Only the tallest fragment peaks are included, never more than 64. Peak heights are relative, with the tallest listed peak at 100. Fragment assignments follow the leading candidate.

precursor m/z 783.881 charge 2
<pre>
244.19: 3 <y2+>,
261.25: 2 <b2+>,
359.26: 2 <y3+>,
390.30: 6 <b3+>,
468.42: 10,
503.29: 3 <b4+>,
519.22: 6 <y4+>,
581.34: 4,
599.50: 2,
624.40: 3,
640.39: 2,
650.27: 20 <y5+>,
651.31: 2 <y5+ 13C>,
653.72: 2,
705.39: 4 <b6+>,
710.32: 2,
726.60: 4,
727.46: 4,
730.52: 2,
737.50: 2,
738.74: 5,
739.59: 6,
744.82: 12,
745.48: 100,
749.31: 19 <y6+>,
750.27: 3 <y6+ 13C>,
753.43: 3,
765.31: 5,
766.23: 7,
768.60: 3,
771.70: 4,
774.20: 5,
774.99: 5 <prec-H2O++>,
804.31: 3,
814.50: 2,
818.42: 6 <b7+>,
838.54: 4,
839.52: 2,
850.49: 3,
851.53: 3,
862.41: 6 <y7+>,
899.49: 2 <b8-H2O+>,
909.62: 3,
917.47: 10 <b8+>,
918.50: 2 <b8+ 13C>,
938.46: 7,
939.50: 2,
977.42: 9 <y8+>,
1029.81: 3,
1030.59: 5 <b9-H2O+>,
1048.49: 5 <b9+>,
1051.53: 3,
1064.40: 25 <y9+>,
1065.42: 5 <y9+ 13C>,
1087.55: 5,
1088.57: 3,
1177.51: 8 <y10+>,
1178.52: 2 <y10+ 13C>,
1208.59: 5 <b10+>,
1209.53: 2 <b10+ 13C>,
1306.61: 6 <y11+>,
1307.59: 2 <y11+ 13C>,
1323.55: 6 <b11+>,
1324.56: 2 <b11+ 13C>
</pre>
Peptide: LFEISDIVMC[+57.0215]DPK
Assignment confidence: 0.99
PTMs: carbamidomethylation on C10
Molecular formula: C69H111N15O22S2
Calculated monoisotopic mass: 1565.7470 Da
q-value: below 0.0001
Measured neutral mass: 1565.747 Da
Order not fixed by the main ion series: L1-F2, P12-K13

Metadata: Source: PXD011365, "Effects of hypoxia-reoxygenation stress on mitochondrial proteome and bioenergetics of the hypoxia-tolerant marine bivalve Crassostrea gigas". Sample: Magallana gigas. Recorded for this sample: material: gill mitochondria; extract: phosphoprotein-enriched mitochondrial proteins. Peptides were produced with trypsin as the protease. For these spectra the fragmentation method was CID. MS2 resolution: low (0.5 m/z tolerance).